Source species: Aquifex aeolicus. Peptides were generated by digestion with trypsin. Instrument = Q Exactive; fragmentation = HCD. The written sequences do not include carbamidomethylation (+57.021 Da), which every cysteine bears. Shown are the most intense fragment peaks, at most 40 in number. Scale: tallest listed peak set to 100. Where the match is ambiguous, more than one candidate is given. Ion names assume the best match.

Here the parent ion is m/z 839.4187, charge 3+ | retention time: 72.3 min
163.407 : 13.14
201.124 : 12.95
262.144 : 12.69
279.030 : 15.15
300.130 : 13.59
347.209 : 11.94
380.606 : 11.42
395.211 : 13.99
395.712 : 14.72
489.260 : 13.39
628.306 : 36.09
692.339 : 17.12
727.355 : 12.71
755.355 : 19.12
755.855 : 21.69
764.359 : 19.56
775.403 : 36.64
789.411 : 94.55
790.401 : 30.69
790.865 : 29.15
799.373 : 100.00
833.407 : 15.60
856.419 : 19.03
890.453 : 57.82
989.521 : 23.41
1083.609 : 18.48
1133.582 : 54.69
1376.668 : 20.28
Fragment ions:
* 789.411 = y7
* 395.211 = y7 2+
* 890.453 = y8 +T
* 989.521 = y9 +V
* 1133.582 = y11 +GS
* 1376.668 = y13 +DQ
* 300.130 = b2 +[Formyl]-DR
* 489.260 = b8 2+
* 628.306 = b10 2+ +YD
* 692.339 = b11 2+ +Q
* 764.359 = b13 2+ +GS
* 755.355 = b13-H2O 2+
* 755.855 = b13-NH3 2+
* 833.407 = parent-H2O 3+
* 201.124 = int. VT
Sequence: [Formyl]-DRPKPVQQYDQGSVTPETTVSR
Estimated confidence: 0.35
Observed mass: 2515.234 Da